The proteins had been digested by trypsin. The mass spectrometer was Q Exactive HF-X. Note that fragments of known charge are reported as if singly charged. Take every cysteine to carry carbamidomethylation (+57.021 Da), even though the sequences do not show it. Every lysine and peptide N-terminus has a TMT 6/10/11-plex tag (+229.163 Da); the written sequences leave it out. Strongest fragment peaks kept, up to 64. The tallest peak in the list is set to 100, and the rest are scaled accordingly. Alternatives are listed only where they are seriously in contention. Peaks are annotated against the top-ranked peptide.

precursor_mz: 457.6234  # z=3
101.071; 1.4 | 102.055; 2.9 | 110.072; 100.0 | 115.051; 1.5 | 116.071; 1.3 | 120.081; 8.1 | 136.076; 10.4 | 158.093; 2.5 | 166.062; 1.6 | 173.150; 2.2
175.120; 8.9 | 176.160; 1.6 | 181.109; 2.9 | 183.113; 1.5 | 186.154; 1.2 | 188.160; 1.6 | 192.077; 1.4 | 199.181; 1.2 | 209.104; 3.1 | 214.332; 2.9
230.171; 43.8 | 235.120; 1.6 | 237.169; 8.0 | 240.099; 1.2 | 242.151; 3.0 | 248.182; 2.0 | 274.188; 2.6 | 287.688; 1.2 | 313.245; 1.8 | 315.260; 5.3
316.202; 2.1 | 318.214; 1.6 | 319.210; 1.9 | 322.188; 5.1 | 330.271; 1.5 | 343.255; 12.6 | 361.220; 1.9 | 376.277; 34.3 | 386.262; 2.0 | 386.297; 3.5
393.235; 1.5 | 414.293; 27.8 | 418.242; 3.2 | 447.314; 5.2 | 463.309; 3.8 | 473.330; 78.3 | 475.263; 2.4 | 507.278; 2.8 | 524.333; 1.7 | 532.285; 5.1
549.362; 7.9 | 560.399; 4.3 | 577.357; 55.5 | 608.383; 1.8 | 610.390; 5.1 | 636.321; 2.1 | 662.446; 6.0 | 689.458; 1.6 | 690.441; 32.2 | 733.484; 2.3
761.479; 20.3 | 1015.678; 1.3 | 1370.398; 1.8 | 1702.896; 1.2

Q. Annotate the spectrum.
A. y1 = 376.277 | y2 = 473.330 | y2(2+) = 237.169 | y3 = 610.390 | b1 = 343.255 | b2 = 414.293 | b3 = 577.357 | b4 = 690.441 | b5 = 761.479 | a1 = 315.260 | a2 = 386.297 | a3 = 549.362 | a4 = 662.446 | a5 = 733.484 | internal AH-CO = 181.109 | internal AH = 209.104 | internal HP = 235.120 | internal IAH = 322.188 | immonium H = 110.072 | immonium Y = 136.076 | whole tag = 230.171

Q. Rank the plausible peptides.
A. LAYIAHPK - 0.99

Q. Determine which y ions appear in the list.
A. y1, y2 and y3.